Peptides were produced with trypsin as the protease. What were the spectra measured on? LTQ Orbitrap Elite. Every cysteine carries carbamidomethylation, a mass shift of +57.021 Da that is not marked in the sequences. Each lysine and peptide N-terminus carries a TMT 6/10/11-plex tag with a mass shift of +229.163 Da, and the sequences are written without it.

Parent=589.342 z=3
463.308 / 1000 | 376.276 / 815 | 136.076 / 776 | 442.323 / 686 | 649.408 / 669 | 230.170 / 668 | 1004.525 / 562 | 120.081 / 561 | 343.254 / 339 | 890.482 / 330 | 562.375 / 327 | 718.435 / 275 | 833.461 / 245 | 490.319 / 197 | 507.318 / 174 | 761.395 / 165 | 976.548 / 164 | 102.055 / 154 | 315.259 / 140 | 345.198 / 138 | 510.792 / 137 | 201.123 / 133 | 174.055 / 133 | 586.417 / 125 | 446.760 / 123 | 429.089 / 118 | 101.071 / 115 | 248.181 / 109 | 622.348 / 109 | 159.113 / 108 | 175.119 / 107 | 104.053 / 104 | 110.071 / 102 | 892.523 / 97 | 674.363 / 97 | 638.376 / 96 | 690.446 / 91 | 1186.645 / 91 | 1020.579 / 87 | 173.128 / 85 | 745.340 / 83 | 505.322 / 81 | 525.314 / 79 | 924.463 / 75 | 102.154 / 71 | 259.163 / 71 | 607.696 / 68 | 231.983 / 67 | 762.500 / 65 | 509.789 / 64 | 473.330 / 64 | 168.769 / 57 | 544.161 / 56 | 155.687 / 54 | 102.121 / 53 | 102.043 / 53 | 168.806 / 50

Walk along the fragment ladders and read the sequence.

A neutral mass of 1765.004 Da follows from the precursor at m/z 589.342 with charge 3+.

y fragments, read from the C-terminus, starting with one water and one proton (19.018):
y1 376.276: +357.258 = K(+229.16)
y2 463.308: +87.032 = S
y3 562.375: +99.067 = V
y4 649.408: +87.033 = S
Last y ion to MH+: 1116.60 = an unresolved gap

b-ion ladder, read starting at the N-terminus, from a single proton (1.007):
b1 343.254: +342.247 = L/I with the terminal +229.16
b2 442.323: +99.069 = V
b4 718.435: +276.112 = a gap that could be E + F
b5 833.461: +115.026 = D
b6 890.482: +57.021 = G
b7 1004.525: +114.043 = N

From b 1004.525, y 649.408 and the neutral mass: 113.09 = L/I

Reading, N- to C-terminus: LV(276.112 Da)DGNLSVSK (unresolved stretches are given as masses). L = Leu or Ile.

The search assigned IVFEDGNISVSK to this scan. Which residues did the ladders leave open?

FE weighs 276.111, for the gap of 276.112.
Peptide mass: 1765.003 Da (calculated).

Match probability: 99%
Explained peaks:
463.308: y2
376.276: y1
442.323: b2
649.408: y4
230.170: cleaved tag
1004.525: b7
120.081: F immonium
343.254: b1
890.482: b6
562.375: y3
718.435: b4
833.461: b5
102.055: E immonium
315.259: a1
201.123: internal-IS
173.128: internal-IS-CO